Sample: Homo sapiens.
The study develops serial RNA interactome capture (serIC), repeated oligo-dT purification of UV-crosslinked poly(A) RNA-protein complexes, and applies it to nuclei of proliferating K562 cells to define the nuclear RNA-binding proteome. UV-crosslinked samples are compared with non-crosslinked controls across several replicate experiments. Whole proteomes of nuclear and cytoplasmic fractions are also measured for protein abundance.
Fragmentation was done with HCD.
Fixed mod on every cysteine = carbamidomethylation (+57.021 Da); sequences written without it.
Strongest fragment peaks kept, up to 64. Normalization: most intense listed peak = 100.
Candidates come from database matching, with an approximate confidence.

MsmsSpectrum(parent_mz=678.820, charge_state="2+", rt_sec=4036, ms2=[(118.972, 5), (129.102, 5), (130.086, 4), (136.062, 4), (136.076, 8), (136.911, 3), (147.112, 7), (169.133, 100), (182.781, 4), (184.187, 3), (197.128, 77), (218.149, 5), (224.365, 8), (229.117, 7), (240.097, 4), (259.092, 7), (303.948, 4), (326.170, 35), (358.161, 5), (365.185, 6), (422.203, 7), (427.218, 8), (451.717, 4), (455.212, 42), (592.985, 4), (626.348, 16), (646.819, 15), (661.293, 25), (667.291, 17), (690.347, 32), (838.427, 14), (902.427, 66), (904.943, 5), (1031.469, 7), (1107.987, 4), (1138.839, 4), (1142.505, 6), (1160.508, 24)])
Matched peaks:
147.112	y1 +K
218.149	y2 +A
365.185	y3 +M(ox)
690.347	y6 +PEV
902.427	y8 +PD
451.717	y8^2
1031.469	y9 +E
1160.508	y10 +E
197.128	b2 +PV
326.170	b3 +E
455.212	b4 +E
667.291	b6 +PD
129.102	y1-18
130.086	y1-17
626.348	y6-64
838.427	y8-64
1142.505	y10-18
169.133	a2
427.218	a4
646.819	prec-64^2
229.117	int(VE)
259.092	int(EE)
358.161	int(VEE)
Rank 1: PVEEPDPEVM(ox)AK [high, 99%]
Monoisotopic mass: 1355.6279 Da
Share of listed intensity explained: 84%
Source protein: Heterogeneous nuclear ribonucleoprotein R (HNRNPR, O43390)
Protein positions: 328-339
Organism: Homo sapiens
Residues the ladder does not order: P1-V2, P5-D6, P7-V9